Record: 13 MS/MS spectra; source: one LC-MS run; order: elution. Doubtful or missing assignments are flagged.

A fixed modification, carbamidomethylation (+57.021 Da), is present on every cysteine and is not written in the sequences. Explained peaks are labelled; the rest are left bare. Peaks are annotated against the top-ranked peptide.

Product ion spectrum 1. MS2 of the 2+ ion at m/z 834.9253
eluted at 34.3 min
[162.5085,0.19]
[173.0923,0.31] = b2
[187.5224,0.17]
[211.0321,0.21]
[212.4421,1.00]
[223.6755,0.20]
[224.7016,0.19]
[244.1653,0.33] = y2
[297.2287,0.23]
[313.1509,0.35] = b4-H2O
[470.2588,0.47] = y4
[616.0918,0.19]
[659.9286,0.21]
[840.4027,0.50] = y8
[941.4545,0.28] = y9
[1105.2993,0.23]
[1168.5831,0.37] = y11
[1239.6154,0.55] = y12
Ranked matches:
1. TASAVAGK[Acetyl]TPDASPEPK, probability 90%
Theoretical neutral mass: 1667.8366 Da | Precursor error: -0.3 ppm | Share of listed intensity explained: 53% | Taxon: Mus musculus | Order taken from the database: T1-A2, S3-V5, G7-K8, P10-S13, P14-E15, P16-K17

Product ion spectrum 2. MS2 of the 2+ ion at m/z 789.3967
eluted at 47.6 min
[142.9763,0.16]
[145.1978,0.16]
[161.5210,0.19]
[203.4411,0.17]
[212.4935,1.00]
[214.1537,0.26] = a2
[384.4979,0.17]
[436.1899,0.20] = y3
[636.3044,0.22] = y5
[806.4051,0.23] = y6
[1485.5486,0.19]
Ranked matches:
1. QLSESQVK[Acetyl]SLCEK, probability 90%
Theoretical neutral mass: 1576.7767 Da | Precursor error: +1.4 ppm | Share of listed intensity explained: 31% | Taxon: Mus musculus | Order taken from the database: Q1-V7, S9-L10, C11-K13

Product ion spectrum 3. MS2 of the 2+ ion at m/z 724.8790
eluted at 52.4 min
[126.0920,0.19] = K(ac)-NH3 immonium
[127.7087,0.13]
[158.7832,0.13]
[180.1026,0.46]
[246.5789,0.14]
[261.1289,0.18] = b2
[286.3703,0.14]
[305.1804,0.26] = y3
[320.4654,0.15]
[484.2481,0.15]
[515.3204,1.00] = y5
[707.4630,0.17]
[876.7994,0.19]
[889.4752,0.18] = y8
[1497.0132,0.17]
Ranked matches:
1. IM[Oxidation]EK[Acetyl]CTLPLTGK, probability 90%
Theoretical neutral mass: 1447.7415 Da | Precursor error: +1.4 ppm | Share of listed intensity explained: 50% | Taxon: Mus musculus | Order taken from the database: I1-M2, E3-K4, C5-L7, P8-L9, T10-K12

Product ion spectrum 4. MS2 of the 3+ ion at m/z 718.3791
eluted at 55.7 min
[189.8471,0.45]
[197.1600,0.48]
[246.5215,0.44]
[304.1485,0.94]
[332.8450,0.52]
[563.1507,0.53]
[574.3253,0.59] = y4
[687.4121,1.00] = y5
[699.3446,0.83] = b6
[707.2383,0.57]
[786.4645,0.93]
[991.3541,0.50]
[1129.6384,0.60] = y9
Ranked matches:
1. SRPKDDPEVDDLVLQTK[Acetyl]R, probability 60%

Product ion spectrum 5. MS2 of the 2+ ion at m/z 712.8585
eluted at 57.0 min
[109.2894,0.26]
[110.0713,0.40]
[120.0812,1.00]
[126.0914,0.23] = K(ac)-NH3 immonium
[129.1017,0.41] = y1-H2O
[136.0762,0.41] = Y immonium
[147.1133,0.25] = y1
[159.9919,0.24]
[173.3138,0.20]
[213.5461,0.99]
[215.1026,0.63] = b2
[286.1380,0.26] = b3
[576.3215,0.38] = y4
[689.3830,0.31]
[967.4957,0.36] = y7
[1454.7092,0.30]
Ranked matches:
1. VDATADYICK[Acetyl]VK, probability 90%
Theoretical neutral mass: 1423.7017 Da | Precursor error: +0.5 ppm | Share of listed intensity explained: 44% | Taxon: Mus musculus | Order taken from the database: V1-D2, T4-A5, D6-I8, C9-V11

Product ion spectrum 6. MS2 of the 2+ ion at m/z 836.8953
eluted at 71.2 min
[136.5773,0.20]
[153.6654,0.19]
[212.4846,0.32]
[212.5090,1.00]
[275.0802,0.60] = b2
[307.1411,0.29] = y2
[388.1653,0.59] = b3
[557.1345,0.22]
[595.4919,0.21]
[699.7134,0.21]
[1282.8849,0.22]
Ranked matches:
1. CNLLAEK[Acetyl]QYGFCK, probability 85%
Theoretical neutral mass: 1671.7749 Da | Precursor error: +0.7 ppm | Share of listed intensity explained: 37% | Taxon: Bos taurus | Order taken from the database: C1-N2, L4-F11, C12-K13

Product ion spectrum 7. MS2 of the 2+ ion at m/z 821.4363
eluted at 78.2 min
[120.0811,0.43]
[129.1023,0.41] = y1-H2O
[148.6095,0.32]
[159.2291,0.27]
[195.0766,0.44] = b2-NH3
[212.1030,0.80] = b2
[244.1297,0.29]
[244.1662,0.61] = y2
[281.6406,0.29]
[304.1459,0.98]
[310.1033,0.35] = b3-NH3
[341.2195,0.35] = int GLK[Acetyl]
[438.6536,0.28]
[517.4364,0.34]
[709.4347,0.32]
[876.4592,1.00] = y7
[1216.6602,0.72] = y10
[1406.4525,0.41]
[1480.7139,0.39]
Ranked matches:
1. NPDVGLK[Acetyl]PVWYSPK, probability 90%
Theoretical neutral mass: 1640.8562 Da | Precursor error: +1.1 ppm | Share of listed intensity explained: 52% | Taxon: Mus musculus | Order taken from the database: N1-P2, D3-V4, G5-K7, P8-S12, P13-K14

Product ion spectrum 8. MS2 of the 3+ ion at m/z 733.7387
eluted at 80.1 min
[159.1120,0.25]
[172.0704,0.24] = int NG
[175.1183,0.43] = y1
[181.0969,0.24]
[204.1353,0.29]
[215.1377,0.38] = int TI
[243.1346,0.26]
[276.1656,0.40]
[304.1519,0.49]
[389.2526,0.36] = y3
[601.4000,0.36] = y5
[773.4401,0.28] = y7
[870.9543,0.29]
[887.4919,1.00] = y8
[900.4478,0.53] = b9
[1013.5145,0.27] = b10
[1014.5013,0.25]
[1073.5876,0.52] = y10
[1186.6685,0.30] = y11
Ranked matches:
1. VAGMAKPNMIISVNGDLVTIR, probability 90%
Theoretical neutral mass: 2198.1915 Da | Precursor error: +1.2 ppm | Share of listed intensity explained: 65% | Taxon: Mus musculus | Order taken from the database: V1-M9, S12-V13, G15-D16, L17-V18, T19-I20

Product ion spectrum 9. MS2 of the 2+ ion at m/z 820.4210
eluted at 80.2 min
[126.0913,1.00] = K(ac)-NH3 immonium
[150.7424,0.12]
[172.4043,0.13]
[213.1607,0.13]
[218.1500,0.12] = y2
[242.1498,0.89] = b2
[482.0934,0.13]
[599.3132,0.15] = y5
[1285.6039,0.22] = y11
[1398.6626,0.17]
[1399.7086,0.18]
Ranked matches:
1. AK[Acetyl]LDNNTELSFFAK, probability 85%
Theoretical neutral mass: 1638.8253 Da | Precursor error: +1.3 ppm | Share of listed intensity explained: 74% | Taxon: Mus musculus | Order taken from the database: A1-K2, D4-L9, S10-F12, A13-K14

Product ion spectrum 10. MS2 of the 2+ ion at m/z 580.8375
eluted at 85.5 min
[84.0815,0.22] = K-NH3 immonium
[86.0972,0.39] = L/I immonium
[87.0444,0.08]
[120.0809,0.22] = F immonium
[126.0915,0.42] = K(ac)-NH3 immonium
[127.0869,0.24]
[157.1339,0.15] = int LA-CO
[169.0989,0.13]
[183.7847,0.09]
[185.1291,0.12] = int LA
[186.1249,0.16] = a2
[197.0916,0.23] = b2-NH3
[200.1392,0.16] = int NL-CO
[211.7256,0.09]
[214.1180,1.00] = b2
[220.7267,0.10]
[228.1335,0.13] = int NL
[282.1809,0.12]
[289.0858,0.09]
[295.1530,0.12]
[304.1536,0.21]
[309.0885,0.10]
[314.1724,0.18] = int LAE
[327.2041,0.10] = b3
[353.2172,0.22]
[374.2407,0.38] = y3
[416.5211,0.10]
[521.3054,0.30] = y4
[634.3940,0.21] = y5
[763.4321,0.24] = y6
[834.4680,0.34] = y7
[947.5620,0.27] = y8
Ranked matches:
1. VNLAELFK[Acetyl]GK, probability 70%
2. VNLAELFKGK[Acetyl], probability 30%
Taxon: Mus musculus

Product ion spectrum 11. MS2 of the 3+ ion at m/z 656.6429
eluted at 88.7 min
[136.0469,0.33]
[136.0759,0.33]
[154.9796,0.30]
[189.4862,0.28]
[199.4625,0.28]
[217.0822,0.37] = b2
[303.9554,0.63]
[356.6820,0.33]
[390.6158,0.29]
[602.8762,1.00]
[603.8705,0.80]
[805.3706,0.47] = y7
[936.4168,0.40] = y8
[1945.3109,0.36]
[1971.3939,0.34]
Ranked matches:
1. TDEAAFQK[Acetyl]VMSNLDSNR, probability 60%

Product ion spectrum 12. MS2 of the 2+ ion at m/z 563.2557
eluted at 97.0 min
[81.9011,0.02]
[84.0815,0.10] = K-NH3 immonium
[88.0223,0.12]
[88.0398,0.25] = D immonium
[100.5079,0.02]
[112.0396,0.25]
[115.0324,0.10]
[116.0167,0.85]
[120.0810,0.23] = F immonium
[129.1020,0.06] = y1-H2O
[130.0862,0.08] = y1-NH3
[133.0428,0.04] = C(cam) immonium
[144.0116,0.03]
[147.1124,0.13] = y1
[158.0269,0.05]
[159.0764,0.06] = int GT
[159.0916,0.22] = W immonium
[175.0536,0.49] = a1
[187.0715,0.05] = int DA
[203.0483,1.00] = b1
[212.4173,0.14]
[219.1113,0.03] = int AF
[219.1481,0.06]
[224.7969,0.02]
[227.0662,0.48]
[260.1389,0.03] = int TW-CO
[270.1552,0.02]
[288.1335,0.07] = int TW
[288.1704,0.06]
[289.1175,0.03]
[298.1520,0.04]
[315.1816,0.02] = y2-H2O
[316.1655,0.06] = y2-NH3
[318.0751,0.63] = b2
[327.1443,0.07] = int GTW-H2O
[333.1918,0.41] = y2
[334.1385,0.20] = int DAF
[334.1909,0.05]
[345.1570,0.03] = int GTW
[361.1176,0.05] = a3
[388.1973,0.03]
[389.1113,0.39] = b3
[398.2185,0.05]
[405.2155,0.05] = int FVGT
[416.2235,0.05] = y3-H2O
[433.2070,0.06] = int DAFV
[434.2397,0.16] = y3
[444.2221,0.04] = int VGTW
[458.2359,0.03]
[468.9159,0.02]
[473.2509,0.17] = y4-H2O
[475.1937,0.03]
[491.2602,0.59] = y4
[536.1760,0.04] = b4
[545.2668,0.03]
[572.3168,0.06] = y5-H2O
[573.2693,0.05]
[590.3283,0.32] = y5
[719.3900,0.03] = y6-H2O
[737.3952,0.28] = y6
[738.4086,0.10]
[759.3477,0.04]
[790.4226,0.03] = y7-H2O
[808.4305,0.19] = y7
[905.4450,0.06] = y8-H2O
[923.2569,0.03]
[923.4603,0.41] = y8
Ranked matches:
1. [Acetyl]-CDAFVGTWK, probability 99%
Theoretical neutral mass: 1124.4961 Da | Precursor error: +0.7 ppm | Share of listed intensity explained: 72% | Taxon: Mus musculus | Order taken from the database: none

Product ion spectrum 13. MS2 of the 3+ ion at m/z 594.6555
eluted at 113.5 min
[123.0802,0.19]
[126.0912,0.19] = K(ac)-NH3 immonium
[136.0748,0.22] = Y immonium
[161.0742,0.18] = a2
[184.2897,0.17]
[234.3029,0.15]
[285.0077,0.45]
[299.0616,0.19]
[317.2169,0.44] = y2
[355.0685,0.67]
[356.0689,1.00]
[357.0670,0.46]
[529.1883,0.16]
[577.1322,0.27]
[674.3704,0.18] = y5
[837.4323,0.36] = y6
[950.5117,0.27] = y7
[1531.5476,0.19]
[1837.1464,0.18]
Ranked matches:
1. GMGGAFVLVLYDEIK[Acetyl]K, probability 70%
2. GMGGAFVLVLYDEIKK[Acetyl], probability 20%

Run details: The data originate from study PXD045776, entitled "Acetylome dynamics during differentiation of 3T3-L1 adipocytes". The origin of the sample is Mus musculus. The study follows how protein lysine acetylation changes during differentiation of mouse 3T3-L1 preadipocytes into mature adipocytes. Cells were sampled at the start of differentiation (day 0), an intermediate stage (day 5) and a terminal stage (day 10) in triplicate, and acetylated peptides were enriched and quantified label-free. Sample conditions: strain: 3T3-L1; material: differentiating adipocyte cells; extract: acetyl-lysine peptide immunoaffinity enrichment. Peptides were generated by digestion with trypsin. Source instrument: Q Exactive HF.